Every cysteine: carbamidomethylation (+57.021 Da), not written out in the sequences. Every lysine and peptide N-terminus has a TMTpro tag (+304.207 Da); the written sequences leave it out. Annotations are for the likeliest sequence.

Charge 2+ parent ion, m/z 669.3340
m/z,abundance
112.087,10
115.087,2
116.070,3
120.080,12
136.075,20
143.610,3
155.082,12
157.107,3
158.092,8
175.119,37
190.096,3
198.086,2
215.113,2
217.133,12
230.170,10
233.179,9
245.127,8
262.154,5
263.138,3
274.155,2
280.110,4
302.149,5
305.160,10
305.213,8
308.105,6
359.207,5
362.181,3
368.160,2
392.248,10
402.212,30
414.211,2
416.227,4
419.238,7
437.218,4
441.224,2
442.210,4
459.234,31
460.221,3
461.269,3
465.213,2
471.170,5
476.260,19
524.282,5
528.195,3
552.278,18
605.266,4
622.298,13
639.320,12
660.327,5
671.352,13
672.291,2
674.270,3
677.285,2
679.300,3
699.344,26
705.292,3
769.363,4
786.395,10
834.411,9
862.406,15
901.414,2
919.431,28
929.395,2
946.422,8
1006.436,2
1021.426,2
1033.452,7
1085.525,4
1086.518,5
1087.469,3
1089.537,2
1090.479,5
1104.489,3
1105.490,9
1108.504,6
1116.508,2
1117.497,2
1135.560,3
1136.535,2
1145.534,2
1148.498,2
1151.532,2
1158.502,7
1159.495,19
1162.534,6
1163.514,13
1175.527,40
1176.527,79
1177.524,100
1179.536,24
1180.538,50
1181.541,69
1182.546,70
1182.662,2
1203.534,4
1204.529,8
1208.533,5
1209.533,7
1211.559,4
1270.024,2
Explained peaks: 175.119 (y(1)) | 419.238 (y(3)) | 476.260 (y(4)) | 639.320 (y(5)) | 786.395 (y(6)) | 946.422 (y(7)) | 392.248 (b(1)) | 552.278 (b(2)) | 699.344 (b(3)) | 862.406 (b(4)) | 919.431 (b(5)) | 157.107 (y(1)-H2O) | 158.092 (y(1)-NH3) | 305.160 (y(2)-NH3) | 402.212 (y(3)-NH3) | 459.234 (y(4)-NH3) | 622.298 (y(5)-NH3) | 769.363 (y(6)-NH3) | 929.395 (y(7)-NH3) | 901.414 (b(5)-H2O) | 1145.534 (b(7)-H2O) | 524.282 (a(2)) | 671.352 (a(3)) | 834.411 (a(4)) | 660.327 (precursor-H2O++) | 302.149 (GPF internal) | 368.160 (FYG internal) | 465.213 (FYGP internal) | 471.170 (CFY internal) | 112.087 (imm R-NH3) | 120.080 (imm F) | 136.075 (imm Y) | 305.213 (cleaved tag)
Likeliest peptide: SCFYGPFR
Assignment confidence: 99%
Competing matches: n/a
Modifications: only the fixed ones
Molecular formula: C56[13C]7H89N13[15N]2O15S
Calculated mass: 1336.6559 Da
Precursor error: -1.8 ppm
Intensity explained: 36%
Protein: Delta-aminolevulinic acid dehydratase (ALAD, P13716)
Neutral mass: 1336.653 Da

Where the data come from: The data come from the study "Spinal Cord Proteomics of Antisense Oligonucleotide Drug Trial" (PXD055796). The sample comes from Homo sapiens. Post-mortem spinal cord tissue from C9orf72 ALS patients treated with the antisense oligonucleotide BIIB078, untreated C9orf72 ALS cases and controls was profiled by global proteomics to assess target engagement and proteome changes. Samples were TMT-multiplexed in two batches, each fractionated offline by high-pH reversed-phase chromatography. Experimental condition: run type: fraction series; material: spinal cord tissue; extract: high-pH reversed-phase peptide fraction; fraction: 05. enzyme=trypsin. The peptide ions were fragmented by HCD; the mass spectrometer was Orbitrap Astral.